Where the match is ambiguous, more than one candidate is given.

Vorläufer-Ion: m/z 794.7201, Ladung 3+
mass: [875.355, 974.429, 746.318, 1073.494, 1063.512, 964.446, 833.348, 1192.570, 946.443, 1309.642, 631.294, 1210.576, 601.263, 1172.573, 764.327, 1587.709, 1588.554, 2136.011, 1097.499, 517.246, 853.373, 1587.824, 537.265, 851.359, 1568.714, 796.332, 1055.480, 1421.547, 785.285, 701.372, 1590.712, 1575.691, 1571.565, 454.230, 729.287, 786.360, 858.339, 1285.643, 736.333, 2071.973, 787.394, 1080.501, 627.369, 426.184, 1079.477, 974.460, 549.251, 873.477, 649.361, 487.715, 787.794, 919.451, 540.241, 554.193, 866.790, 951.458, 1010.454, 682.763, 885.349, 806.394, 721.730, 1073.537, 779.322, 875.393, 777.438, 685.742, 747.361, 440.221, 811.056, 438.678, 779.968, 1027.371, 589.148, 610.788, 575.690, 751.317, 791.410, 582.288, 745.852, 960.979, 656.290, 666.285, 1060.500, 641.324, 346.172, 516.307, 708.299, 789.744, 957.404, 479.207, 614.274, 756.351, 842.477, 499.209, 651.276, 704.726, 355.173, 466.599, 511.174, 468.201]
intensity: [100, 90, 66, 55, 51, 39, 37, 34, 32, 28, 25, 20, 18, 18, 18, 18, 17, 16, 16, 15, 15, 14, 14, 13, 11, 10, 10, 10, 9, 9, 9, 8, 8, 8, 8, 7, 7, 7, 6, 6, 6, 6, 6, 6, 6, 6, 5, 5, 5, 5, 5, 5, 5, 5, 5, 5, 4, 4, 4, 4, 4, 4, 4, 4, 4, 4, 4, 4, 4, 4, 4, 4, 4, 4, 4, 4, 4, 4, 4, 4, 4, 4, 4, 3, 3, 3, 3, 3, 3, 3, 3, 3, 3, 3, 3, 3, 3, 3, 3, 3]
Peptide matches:
1. LVPFDQM[+15.9949]YSLVVVEDNNNNR | 0.90
Modifications: oxidation on M7; Intensity explained: 46%; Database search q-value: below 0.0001; Protein match: Alpha-2-macroglobulin-like protein 1 (LOC113057409, A0A6P6L7T1); Protein positions: 158-177; Observed mass: 2381.138 Da; Stretches of unproven order: L1-Y8, N17-R20
Assignments:
- 479.207: y8-NH3 2+
- 487.715: y8 2+
- 517.246: y4
- 554.193: int(DQM[+15.9949]Y)
- 614.274: y5-NH3
- 631.294: y5
- 729.287: y6-NH3
- 746.318: y6
- 858.339: y7-NH3
- 875.355: y7
- 957.404: y8-NH3
- 974.429: y8
- 1010.454: b8
- 1055.480: y9-H2O
- 1073.494: y9
- 1079.477: b9-H2O
- 1097.499: b9
- 1172.573: y10
- 1192.570: b10-H2O
- 1210.576: b10
- 1285.643: y11
- 1309.642: b11

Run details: The protease used was trypsin. Acquisition was done on timsTOF Pro.